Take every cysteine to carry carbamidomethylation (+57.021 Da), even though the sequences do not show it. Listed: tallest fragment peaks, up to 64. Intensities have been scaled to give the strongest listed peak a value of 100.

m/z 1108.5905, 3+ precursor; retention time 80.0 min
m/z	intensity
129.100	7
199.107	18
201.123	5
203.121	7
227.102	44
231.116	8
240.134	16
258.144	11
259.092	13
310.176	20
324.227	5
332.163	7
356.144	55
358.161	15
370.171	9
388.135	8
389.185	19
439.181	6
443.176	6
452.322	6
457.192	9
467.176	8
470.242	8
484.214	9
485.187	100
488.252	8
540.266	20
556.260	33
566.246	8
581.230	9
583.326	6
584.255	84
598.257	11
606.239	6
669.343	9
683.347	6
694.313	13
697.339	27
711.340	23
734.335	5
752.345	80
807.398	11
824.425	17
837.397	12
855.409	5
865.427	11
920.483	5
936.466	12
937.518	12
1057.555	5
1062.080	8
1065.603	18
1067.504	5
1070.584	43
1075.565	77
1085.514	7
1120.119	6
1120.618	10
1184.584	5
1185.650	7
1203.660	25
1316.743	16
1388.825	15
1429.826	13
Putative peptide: PEEEVIGTVMVPGSQNNLLLKPLLPDTEYK
Assignment confidence: high
Competing matches: nothing close
Modified residues: none; Monoisotopic mass: 3322.7370 Da; Matched intensity: 85%; From protein: Collagen alpha-1(XIV) chain (COL14A1, Q05707); Location: 776-805; Observed mass: 3322.750 Da; Residues the ladder does not order: P1-E2, G7-T8, V9-M10, P12-L18, P22-L23, P25-D26, T27-E28, Y29-K30
Fragment annotation: 129.100 = y(1)-H2O, 199.107 = a(2), 201.123 = int(TV), 203.121 = int(VM-CO), 227.102 = b(2), 231.116 = int(VM), 240.134 = int(GTV-H2O), 258.144 = int(GTV), 259.092 = int(EE), 310.176 = y(2), 324.227 = int(PLL), 332.163 = int(TVM), 356.144 = b(3), 358.161 = int(EEV), 370.171 = int(PGSQ), 388.135 = int(EEE), 389.185 = int(GTVM), 443.176 = int(PDTE), 452.322 = int(LLKP), 457.192 = a(4), 467.176 = b(4)-H2O, 484.214 = int(PGSQN), 485.187 = b(4), 540.266 = y(4), 556.260 = a(5), 566.246 = b(5)-H2O, 584.255 = b(5), 598.257 = int(PGSQNN), 606.239 = int(PDTEY), 669.343 = a(6), 697.339 = b(6), 734.335 = y(6)-H2O, 752.345 = y(6), 837.397 = b(8)-H2O, 855.409 = b(8), 865.427 = y(7), 936.466 = b(9)-H2O, 1057.555 = y(9)-H2O, 1062.080 = y(19)-NH3^2+, 1067.504 = b(10)-H2O, 1070.584 = y(19)^2+, 1075.565 = y(9), 1085.514 = b(10), 1120.119 = y(20)^2+, 1120.618 = y(20)^2+ isotope, 1184.584 = b(11), 1203.660 = y(10), 1316.743 = y(11), 1429.826 = y(12)

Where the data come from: Sample: Homo sapiens. Sample conditions: clinical group: histologically normal; time: adult; material: ovary; extract: basic reversed-phase peptide fractionation; method: basic reversed-phase fractionation, LTQ Orbitrap Elite; fraction: 23. Fragmentation used: HCD.